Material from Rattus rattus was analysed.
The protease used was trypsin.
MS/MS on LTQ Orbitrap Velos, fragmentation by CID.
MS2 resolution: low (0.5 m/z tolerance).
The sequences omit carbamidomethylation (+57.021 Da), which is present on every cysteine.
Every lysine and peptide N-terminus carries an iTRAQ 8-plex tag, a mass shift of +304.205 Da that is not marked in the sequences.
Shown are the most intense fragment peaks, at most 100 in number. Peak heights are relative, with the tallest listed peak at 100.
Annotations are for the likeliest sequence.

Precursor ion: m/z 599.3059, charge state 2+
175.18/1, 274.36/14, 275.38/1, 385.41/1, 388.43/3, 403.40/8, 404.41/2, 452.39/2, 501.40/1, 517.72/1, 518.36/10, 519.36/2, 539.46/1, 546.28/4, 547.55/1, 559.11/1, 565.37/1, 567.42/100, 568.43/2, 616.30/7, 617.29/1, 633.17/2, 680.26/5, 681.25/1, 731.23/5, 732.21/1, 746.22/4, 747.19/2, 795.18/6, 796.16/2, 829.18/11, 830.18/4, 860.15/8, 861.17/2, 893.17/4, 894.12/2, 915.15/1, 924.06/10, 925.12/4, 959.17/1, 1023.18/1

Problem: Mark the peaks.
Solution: y2 at 274.36, y3 at 403.40, y4 at 518.36, y5 at 633.17, y6 at 746.22, b3 at 680.26, b4 at 795.18, b5 at 924.06, y5-NH3 at 616.30, y3 isotope at 404.41, y4 isotope at 519.36, y5-NH3 isotope at 617.29, b3 isotope at 681.25, y6 isotope at 747.19, b4 isotope at 796.16, b5 isotope at 925.12

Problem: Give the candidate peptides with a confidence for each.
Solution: M(ox)IDDEVR - confident, 99%

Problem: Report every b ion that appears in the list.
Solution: b3, b4 and b5.

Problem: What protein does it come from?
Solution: AFG3 like matrix AAA peptidase subunit 2 (Afg3l2, F1LN92, Rattus norvegicus), residues 695 to 701.

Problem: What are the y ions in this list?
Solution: y2, y3, y4, y5 and y6.

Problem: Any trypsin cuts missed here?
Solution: None were missed.